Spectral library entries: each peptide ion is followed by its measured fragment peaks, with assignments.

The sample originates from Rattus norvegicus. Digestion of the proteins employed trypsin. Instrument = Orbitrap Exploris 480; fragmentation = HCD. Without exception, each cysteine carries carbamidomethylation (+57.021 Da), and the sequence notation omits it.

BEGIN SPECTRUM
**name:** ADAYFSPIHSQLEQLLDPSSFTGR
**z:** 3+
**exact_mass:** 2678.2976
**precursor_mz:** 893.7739
mz:110.071 int:2 annotation:imm. H
mz:120.081 int:6 annotation:imm. F
mz:136.075 int:11 annotation:imm. Y
mz:175.119 int:2 annotation:y1
mz:187.071 int:6 annotation:b2
mz:207.113 int:4 annotation:internal AY-CO
mz:235.108 int:3 annotation:internal AY
mz:240.097 int:2 annotation:b3-H2O
mz:258.108 int:17 annotation:b3
mz:311.139 int:2 annotation:internal YF
mz:350.137 int:2 annotation:internal DAY
mz:360.157 int:2
mz:375.166 int:3
mz:376.199 int:5
mz:376.692 int:2
mz:393.176 int:6 annotation:a4
mz:421.171 int:6 annotation:b4
mz:435.235 int:2 annotation:internal SPIH
mz:480.257 int:3 annotation:y4
mz:540.248 int:3 annotation:a5
mz:551.255 int:2
mz:567.285 int:4 annotation:y5
mz:568.245 int:3 annotation:b5
mz:595.283 int:4
mz:654.321 int:6 annotation:y6
mz:676.373 int:3 annotation:internal PIHSQL
mz:733.368 int:3 annotation:y7-H2O
mz:734.353 int:4 annotation:y7-NH3
mz:751.372 int:100 annotation:y7
mz:763.399 int:3
mz:779.369 int:5
mz:794.379 int:3 annotation:b14²⁺
mz:805.420 int:3
mz:851.418 int:2
mz:866.400 int:30 annotation:y8
mz:878.438 int:4
mz:908.459 int:3
mz:910.480 int:3
mz:933.479 int:5
mz:979.485 int:23 annotation:y9
mz:1002.484 int:3 annotation:b9
mz:1004.518 int:3 annotation:y18-NH3²⁺
mz:1013.517 int:4 annotation:b18²⁺
mz:1020.518 int:5
mz:1039.511 int:4
mz:1056.532 int:4 annotation:y19²⁺
mz:1092.565 int:8 annotation:y10
mz:1130.081 int:3 annotation:y20²⁺
mz:1133.586 int:3
mz:1167.587 int:4
mz:1212.112 int:2
mz:1217.573 int:4 annotation:b11
mz:1220.622 int:4 annotation:y11
mz:1274.646 int:3
mz:1330.652 int:6 annotation:b12
mz:1331.646 int:6 annotation:y12-H2O
mz:1349.682 int:2 annotation:y12
mz:1350.685 int:3 annotation:y12 isotope
mz:1361.701 int:3
mz:1459.677 int:6 annotation:b13
mz:1587.762 int:3 annotation:b14
mz:1588.727 int:2
mz:1677.845 int:2 annotation:y15
mz:1678.827 int:2
END SPECTRUM
How sure: 99%